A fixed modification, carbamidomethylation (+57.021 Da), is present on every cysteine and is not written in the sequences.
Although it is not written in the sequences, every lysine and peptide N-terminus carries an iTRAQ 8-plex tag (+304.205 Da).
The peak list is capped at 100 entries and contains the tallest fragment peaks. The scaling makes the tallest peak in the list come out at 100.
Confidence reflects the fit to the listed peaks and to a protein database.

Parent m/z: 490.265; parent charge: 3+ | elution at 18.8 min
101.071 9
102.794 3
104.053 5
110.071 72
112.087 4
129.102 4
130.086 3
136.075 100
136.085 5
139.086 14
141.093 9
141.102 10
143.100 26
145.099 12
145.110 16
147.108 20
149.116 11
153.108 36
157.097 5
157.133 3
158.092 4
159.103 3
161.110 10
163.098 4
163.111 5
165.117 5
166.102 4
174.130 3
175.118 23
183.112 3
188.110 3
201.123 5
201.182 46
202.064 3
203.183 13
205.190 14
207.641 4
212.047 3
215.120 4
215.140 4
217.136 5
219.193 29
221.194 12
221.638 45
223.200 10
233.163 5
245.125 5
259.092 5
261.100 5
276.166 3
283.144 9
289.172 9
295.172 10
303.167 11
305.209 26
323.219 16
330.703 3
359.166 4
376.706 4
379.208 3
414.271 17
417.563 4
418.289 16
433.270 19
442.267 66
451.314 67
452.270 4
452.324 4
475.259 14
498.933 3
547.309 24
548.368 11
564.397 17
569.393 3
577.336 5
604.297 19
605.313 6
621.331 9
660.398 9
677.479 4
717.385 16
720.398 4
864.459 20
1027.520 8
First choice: HYFIEVNSR (99%)
Chemical formula: C60[13C]7H101N18[15N]O18; Theoretical neutral mass: 1467.7777 Da; Explained intensity: 43%; Bond coverage: 7 of 8; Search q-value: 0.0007; Observed mass: 1467.773 Da; Order not shown by the fragments: N7-S8
Identified fragments:
* 136.075 = imm. Y
* 110.071 = imm. H
* 442.267 = b1
* 221.638 = b1^2+
* 305.209 = tag ion
* 547.309 = b6^2+
* 175.118 = y1
* 864.459 = y7
* 604.297 = y5
* 414.271 = a1
* 717.385 = y6
* 475.259 = y4
* 303.167 = b2^2+
* 1027.520 = y8
* 577.336 = a2
* 245.125 = y2-17
* 158.092 = y1-17
* 359.166 = y3-17
* 112.087 = imm. R-17
* 376.706 = b3^2+

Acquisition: Proteins were cut into peptides with trypsin. The mass spectrometer was Q Exactive.